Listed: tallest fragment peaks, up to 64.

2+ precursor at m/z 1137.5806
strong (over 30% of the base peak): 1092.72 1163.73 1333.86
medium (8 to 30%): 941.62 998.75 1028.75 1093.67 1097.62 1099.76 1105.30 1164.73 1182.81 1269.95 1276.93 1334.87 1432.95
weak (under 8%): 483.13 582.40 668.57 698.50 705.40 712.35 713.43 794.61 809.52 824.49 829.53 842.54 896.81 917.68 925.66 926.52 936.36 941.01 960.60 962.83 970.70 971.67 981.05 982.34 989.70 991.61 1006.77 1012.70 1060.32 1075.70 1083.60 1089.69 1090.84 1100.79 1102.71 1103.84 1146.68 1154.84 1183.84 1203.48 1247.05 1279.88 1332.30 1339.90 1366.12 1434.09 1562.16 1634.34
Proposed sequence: IVEGQDAEVGLAPWQVM[+15.9949]LFR (fairly high, 90%)
PTMs: oxidation on M17; Elemental formula: C103H160N26O30S; Error: -2.1 ppm; Matched intensity: 56%
Matched peaks: 582.40 y4 | 713.43 b7 | 809.52 y6 | 824.49 b8-H2O | 842.54 b8 | 941.62 b9 | 998.75 b10 | 1075.70 y8-NH3 | 1092.72 y8 | 1146.68 y9-NH3 | 1163.73 y9 | 1182.81 b12 | 1183.84 b12 M+1 | 1276.93 y10 | 1279.88 b13 | 1333.86 y11 | 1334.87 y11 M+1 | 1432.95 y12 | 1434.09 y12 M+1

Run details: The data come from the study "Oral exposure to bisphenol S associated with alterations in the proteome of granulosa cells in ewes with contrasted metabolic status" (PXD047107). Taxonomy: Ovis aries. Experimental condition: strain: Ile-de-France; material: granulosa cells from preovulatory follicles; fraction: gel band 1. The protease here was trypsin. Measurements were performed with LTQ Orbitrap Velos as the instrument. The fragment scans are low resolution (about ±0.5 m/z).